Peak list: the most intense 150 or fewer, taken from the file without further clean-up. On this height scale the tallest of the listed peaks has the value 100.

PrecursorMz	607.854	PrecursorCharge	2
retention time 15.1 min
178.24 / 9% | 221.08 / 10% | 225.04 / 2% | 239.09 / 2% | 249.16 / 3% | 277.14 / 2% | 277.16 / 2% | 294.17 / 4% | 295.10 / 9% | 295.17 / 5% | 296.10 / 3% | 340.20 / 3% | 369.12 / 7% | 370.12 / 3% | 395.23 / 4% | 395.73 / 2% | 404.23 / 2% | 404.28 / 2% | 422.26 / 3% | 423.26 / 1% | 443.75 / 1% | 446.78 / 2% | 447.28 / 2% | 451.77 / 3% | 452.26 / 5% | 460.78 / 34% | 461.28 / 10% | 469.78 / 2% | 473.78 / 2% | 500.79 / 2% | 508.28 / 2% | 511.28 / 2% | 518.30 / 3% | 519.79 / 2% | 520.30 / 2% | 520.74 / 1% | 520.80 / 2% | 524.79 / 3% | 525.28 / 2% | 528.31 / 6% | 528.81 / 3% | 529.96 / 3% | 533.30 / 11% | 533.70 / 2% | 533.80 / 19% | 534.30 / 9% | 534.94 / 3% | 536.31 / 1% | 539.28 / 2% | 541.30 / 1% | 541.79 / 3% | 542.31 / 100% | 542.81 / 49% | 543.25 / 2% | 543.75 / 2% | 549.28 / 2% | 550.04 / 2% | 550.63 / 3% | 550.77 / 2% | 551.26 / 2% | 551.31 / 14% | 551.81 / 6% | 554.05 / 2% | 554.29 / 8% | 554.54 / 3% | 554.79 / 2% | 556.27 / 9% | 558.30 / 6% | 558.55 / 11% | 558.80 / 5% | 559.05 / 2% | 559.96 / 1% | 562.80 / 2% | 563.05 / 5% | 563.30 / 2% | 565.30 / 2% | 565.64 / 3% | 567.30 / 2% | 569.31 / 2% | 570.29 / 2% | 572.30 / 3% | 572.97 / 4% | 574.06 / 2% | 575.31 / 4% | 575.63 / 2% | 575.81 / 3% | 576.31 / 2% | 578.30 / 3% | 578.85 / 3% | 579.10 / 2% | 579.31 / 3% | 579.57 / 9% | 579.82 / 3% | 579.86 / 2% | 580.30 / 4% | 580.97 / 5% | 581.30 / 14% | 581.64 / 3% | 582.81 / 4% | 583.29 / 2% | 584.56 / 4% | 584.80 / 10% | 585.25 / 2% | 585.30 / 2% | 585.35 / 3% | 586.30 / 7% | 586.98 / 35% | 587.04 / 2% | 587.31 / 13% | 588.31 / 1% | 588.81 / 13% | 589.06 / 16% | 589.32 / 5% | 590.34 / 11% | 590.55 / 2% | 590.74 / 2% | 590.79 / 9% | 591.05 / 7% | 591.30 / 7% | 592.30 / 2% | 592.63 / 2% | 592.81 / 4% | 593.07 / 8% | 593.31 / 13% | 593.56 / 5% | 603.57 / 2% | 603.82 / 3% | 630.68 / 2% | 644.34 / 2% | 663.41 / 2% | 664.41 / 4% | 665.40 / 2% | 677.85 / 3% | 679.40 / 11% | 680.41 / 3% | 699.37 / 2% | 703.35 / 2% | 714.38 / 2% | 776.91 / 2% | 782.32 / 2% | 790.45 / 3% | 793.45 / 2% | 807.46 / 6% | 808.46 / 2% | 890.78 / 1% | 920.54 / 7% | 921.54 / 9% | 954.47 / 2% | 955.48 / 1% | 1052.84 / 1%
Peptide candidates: {"HRKEKQLYL": 0.99}
PTMs: none | Bond coverage: 7 of 8 | Taxon: Homo sapiens
Matched peaks:
- 277.14: b2-17
- 277.16: y2-18
- 294.17: b2
- 295.17: y2
- 340.20: b5^2+
- 395.23: b6-18^2+
- 395.73: b6-18^2+ M+1
- 404.23: b6^2+
- 422.26: b3
- 423.26: b3 M+1
- 451.77: b7-18^2+
- 452.26: b7-17^2+
- 460.78: b7^2+
- 461.28: b7^2+ M+1
- 518.30: y4-18
- 533.80: b8-17^2+
- 534.30: b8-17^2+ M+1
- 536.31: y4
- 542.31: b8^2+
- 542.81: b8^2+ M+1
- 551.31: b4
- 664.41: y5
- 679.40: b5
- 680.41: b5 M+1
- 793.45: y6
- 807.46: b6
- 808.46: b6 M+1
- 920.54: b7
- 921.54: y7

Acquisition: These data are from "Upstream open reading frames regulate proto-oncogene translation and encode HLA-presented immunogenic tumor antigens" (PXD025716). The biological source of the sample is Homo sapiens. Conditions of this sample: material: CD34-enriched hematopoietic progenitor cells from mobilized blood; clinical group: benign (no hematological malignancy); extract: HLA class I peptides (W6/32 immunoaffinity); method: nano-LC-MS/MS, Orbitrap Fusion Lumos, CID, positive. No protease was used to prepare these peptides. The fragmentation method was CID.